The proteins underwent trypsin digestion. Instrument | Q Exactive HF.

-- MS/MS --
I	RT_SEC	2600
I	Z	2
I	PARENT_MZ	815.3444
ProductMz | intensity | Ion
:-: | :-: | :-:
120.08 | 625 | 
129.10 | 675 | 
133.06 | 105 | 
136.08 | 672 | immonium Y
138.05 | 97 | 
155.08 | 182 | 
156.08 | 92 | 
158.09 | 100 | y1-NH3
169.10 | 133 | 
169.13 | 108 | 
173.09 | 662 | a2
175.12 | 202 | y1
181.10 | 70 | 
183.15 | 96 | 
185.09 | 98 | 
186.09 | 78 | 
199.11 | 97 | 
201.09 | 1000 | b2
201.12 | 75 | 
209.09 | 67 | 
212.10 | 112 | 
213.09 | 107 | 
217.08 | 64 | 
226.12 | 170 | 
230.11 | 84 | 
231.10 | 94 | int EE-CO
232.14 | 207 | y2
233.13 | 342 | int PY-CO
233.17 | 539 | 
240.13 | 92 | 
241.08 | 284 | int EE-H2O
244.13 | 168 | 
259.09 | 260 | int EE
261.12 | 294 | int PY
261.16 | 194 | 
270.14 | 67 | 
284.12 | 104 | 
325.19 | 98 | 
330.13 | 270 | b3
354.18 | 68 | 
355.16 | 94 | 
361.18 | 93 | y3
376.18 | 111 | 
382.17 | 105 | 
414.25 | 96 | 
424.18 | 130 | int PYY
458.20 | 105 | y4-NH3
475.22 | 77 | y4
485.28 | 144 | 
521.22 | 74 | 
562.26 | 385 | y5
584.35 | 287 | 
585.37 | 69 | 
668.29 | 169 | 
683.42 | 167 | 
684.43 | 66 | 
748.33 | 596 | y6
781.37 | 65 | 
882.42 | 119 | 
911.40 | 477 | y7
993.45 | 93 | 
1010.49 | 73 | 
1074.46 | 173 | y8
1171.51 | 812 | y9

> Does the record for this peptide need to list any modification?
No.

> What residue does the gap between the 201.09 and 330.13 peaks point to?
The peaks are 129.04 apart, matching glutamate (E) with residue mass 129.04.

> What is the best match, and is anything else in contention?
AEEEPYYWSNEGR (0.99)

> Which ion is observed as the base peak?
That peak, m/z 201.09, is b2: the first 2 residues (AE), charge 1+.

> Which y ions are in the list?
y1, y2, y3, y4, y5, y6, y7, y8 and y9.

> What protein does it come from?
Alpha-1,2-mannosidase family protein, putative (AFUA_1G10790, Q4WT26, Aspergillus fumigatus), residues 451 to 463 (shared; other genes: 1).